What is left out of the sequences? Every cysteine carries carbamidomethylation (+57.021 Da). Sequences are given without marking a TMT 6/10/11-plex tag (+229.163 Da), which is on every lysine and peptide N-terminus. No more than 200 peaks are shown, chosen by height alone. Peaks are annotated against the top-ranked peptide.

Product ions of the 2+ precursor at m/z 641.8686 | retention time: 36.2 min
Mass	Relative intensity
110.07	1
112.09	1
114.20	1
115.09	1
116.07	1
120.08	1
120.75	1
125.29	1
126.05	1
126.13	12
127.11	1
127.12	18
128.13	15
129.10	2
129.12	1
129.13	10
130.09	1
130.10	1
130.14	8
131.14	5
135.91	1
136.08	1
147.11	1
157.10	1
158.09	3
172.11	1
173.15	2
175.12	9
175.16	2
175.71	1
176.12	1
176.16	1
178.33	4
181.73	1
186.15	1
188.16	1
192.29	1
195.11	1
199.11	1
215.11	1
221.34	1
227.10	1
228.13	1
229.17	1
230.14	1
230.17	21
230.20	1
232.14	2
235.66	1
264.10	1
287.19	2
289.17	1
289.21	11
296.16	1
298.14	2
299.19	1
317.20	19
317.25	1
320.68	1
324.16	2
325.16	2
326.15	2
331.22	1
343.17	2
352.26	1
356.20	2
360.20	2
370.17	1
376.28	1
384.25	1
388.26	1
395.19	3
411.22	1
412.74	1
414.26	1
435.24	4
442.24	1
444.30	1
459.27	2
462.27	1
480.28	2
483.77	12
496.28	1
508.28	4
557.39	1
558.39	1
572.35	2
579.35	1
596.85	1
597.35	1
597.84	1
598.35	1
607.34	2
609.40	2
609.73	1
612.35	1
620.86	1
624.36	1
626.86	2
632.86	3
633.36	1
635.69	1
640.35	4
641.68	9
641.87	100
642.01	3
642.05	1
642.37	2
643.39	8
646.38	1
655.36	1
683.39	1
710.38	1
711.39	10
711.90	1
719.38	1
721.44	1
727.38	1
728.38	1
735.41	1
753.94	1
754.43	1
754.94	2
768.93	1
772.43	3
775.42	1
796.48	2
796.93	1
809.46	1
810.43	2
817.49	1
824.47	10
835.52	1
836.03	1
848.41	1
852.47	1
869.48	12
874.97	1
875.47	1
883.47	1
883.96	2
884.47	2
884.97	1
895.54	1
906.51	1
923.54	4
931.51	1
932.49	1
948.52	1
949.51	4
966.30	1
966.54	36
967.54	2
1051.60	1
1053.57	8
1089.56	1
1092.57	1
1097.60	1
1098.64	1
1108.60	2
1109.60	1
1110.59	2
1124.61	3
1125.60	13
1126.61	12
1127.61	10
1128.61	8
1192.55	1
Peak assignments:
| m/z | ion |
|---|---|
| 175.12 | y1 +R |
| 232.14 | y2 +G |
| 360.20 | y3 +Q |
| 459.27 | y4 +V |
| 572.35 | y5 +L |
| 772.43 | y7 +EA |
| 869.48 | y8 +P |
| 435.24 | y8 2+ |
| 966.54 | y9 +P |
| 483.77 | y9 2+ |
| 317.20 | b1 +S |
| 414.26 | b2 +P |
| 711.39 | b5 +PEA |
| 824.47 | b6 +L |
| 923.54 | b7 +V |
| 1051.60 | b8 +Q |
| 158.09 | y1-NH3 |
| 215.11 | y2-NH3 |
| 343.17 | y3-NH3 |
| 442.24 | y4-NH3 |
| 754.43 | y7-H2O |
| 948.52 | y9-H2O |
| 949.51 | y9-NH3 |
| 289.21 | a1 |
| 683.39 | a5 |
| 796.48 | a6 |
| 895.54 | a7 |
| 632.86 | prec-H2O 2+ |
| 633.36 | prec-NH3 2+ |
| 641.87 | prec 2+ |
| 195.11 | int(PP) |
| 199.11 | int(PE-CO) |
| 227.10 | int(PE) |
| 228.13 | int(VQ) |
| 298.14 | int(PEA) |
| 324.16 | int(PPE) |
| 395.19 | int(PPEA) |
| 411.22 | int(PEAL) |
| 508.28 | int(PPEAL) |
| 607.34 | int(PPEALV) |
| 112.09 | immonium R-NH3 |
| 230.17 | tag ion |
| 126.13 | reporter |
| 127.12 | reporter |
| 128.13 | reporter |
| 129.13 | reporter |
| 130.14 | reporter |
| 131.14 | reporter |
| 176.12 | y1 isotope |
| 642.37 | prec 2+ isotope |
| 967.54 | y9 isotope |
Possible peptides:
#1 SPPEALVQGR [very strong, 99%]
Formula: C53[13C]4H96N15[15N]O17; Calculated monoisotopic mass: 1281.7244 Da; Mass error: -1.4 ppm; Matched intensity: 68%; Cleavages seen: 8 of 9; Species: Homo sapiens

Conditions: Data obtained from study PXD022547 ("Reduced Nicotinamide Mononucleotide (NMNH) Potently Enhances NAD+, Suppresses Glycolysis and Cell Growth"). The sample was taken from Homo sapiens. Sample details: material: cultured cells. Peptides were generated by digestion with trypsin. Fragmentation by HCD; spectra measured on Orbitrap Fusion Lumos.